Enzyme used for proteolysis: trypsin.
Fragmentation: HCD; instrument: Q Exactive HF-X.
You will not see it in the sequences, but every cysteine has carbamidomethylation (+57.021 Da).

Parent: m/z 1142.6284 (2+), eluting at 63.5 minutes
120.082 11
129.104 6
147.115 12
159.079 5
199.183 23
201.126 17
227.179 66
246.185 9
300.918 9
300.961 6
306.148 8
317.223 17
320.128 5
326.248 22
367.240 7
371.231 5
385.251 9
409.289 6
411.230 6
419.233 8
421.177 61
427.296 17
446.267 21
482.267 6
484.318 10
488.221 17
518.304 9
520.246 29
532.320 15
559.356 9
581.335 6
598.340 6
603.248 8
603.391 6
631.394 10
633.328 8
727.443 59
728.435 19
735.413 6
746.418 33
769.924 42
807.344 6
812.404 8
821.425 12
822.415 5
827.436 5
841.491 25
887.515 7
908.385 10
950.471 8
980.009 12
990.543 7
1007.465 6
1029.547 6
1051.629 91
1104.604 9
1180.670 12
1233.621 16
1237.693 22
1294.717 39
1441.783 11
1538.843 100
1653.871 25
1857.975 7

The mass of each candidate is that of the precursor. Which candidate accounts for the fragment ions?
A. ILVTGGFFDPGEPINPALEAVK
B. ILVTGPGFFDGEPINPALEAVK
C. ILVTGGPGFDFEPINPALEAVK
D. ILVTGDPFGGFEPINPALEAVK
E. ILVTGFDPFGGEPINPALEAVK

(E)

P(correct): 0.99
Peak identities:
120.082  imm F
129.104  y(1)-H2O
147.115  y(1)
159.079  int. TG
199.183  a(2)
201.126  int. VT
227.179  b(2)
246.185  y(2)
306.148  int. TGF
317.223  y(3)
320.128  int. GFD
326.248  b(3)
371.231  int. LVTG
409.289  b(4)-H2O
411.230  int. PALE
421.177  int. TGFD
427.296  b(4)
446.267  y(4)
482.267  int. PALEA
484.318  b(5)
488.221  int. PFGGE
559.356  y(5)
581.335  int. PALEAV
603.391  a(6)
631.394  b(6)
727.443  y(7)
746.418  b(7)
769.924  y(15)(2+)
827.436  y(16)(2+)
841.491  y(8)
980.009  y(19)(2+)
990.543  b(9)
1029.547  y(20)(2+)
1051.629  y(10)
1180.670  y(11)
1233.621  b(12)
1237.693  y(12)
1294.717  y(13)
1441.783  y(14)
1538.843  y(15)
1653.871  y(16)
1857.975  y(18)